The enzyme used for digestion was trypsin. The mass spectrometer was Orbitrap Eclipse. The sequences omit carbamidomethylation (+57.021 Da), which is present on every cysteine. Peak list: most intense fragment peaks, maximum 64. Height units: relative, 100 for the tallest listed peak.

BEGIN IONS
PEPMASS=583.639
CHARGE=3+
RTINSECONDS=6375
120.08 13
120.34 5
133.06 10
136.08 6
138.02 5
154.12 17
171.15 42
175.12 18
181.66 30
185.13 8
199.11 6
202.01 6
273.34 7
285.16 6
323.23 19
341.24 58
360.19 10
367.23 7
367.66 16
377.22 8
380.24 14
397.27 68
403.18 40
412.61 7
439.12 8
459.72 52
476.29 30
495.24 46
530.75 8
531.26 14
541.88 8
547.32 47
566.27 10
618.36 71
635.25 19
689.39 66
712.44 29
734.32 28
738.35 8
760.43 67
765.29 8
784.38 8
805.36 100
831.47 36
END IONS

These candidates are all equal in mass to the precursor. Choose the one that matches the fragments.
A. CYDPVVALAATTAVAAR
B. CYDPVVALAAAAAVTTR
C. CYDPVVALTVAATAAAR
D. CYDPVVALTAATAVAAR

B, namely CYDPVVALAAAAAVTTR.

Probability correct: 99%
Identified fragments: y1 175.12, y3 377.22, y4 476.29, y5 547.32, y6 618.36, y7 689.39, y8 760.43, y9 831.47, b3 439.12, b5 635.25, b6 734.32, b7 805.36, y3-17 360.19, internal AL 185.13, internal AAAA 285.16, internal PVVA 367.23, Imm-Y 136.08